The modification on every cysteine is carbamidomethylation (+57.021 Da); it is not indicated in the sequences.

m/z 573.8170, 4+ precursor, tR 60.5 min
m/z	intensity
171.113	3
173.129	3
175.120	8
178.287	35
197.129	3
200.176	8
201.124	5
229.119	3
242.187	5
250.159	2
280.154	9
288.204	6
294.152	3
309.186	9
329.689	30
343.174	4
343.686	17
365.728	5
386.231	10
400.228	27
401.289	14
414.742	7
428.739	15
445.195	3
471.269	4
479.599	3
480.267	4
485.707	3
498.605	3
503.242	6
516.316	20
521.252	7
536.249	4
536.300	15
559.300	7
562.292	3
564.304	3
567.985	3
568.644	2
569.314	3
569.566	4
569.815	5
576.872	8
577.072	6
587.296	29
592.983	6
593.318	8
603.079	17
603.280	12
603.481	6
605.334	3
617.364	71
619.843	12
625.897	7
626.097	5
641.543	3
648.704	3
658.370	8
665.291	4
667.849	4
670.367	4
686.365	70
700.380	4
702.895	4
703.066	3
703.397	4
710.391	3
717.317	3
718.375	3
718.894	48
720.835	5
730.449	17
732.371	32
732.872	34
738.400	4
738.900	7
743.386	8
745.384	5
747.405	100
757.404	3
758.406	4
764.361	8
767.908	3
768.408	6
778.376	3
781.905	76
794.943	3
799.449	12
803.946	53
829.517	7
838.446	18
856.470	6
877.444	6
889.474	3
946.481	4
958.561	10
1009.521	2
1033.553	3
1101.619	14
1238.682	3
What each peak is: {"175.120": "y1", "288.204": "y2", "401.289": "y3", "516.316": "y4", "617.364": "y5", "309.186": "y5^2", "730.449": "y6", "365.728": "y6^2", "829.517": "y7", "958.561": "y8", "1101.619": "y9", "1238.682": "y10", "619.843": "y10^2", "670.367": "y11^2", "718.894": "y12^2", "479.599": "y12^3", "747.405": "y13^2", "498.605": "y13^3", "803.946": "y14^2", "536.300": "y14^3", "343.174": "b3", "587.296": "b5", "294.152": "b5^2", "686.365": "b6", "343.686": "b6^2", "799.449": "b7", "400.228": "b7^2", "856.470": "b8", "428.739": "b8^2", "667.849": "b12^2", "732.371": "b13^2", "781.905": "b14^2", "838.446": "b15^2", "559.300": "b15^3", "592.983": "b16^3", "946.481": "b17^2", "471.269": "y8-17^2", "738.400": "y13-18^2", "794.943": "y14-18^2", "658.370": "a6", "569.566": "prec-17^4", "171.113": "int. LG", "201.124": "int. EV-28", "229.119": "int. EV", "569.815": "prec-17^4+i", "593.318": "b16^3+i", "732.872": "b13^2+i"}
Best match: GERPFVLGPTHE(me)EVITDLIR
Confidence: strong, 90%
Modifications: methylation on E12 | Elemental formula: C103H166N28O31 | Calculated mass: 2291.2274 Da | Error: +5.0 ppm | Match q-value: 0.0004 | Species: Escherichia coli

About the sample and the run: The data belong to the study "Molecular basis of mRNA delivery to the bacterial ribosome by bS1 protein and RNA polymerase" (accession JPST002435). Sample origin: Escherichia coli. Experimental condition: fraction: peptide SEC fraction 7. Digest: trypsin. Fragmentation: HCD; instrument: Orbitrap Fusion Lumos.